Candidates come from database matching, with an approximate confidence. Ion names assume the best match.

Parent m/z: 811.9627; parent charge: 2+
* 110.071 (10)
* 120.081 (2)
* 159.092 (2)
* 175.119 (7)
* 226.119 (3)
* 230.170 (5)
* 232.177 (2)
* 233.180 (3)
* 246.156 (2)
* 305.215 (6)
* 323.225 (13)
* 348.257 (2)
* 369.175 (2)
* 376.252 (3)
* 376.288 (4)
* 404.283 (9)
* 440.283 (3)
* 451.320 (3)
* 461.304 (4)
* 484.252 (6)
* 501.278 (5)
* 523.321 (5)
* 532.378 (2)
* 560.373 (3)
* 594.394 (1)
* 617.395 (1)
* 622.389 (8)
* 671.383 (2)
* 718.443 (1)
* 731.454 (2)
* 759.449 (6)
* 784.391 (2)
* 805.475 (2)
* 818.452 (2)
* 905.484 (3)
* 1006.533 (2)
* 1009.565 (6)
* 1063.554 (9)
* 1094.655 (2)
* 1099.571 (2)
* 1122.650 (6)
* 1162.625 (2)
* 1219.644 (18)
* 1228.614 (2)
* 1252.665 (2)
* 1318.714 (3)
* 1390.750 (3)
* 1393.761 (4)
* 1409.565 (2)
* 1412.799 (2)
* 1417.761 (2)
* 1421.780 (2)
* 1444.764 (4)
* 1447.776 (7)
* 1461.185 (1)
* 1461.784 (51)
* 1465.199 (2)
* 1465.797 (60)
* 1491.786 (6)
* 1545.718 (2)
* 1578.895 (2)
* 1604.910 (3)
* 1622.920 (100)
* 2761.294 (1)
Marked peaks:
120.081 → imm. F
175.119 → y1
305.215 → tag ion
376.288 → a1
404.283 → b1
461.304 → b2
484.252 → y4-NH3
501.278 → y4
532.378 → a3
560.373 → b3
617.395 → b4
671.383 → y6
718.443 → b5
805.475 → b6
818.452 → y7
905.484 → y8
1006.533 → y9
1009.565 → b8
1063.554 → y10
1094.655 → a9
1122.650 → b9
1162.625 → y11
1219.644 → y12
1622.920 → precursor
Best hit: [+304.2071]-VGVGTSFGLPQTR
P(correct): 99%
Other contenders: none found
Mods: a TMTpro tag on the N-terminus; Molecular formula: C66[13C]7H120N18[15N]2O21; Calculated monoisotopic mass: 1621.9112 Da; Precursor error: -0.2 ppm; Intensity explained: 46%; Backbone bonds with an ion: 10 of 12; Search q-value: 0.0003; Source protein: Lipopolysaccharide-responsive and beige-like anchor protein (Lrba, A0A0G2JYR4); Position in protein: 2198-2210; Organism: Rattus norvegicus; Measured neutral mass: 1621.911 Da; Order taken from the database: P10-T12

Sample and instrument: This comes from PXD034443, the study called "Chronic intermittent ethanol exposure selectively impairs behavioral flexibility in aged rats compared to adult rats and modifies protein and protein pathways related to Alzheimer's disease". The biological source of the sample is Rattus norvegicus. Recorded for this sample: material: hippocampus; time: aged (70 weeks old at start); tmt mix: ethanol gavage and water gavage rats; fraction: 13. The digesting enzyme was trypsin. MS instrument: Q Exactive HF.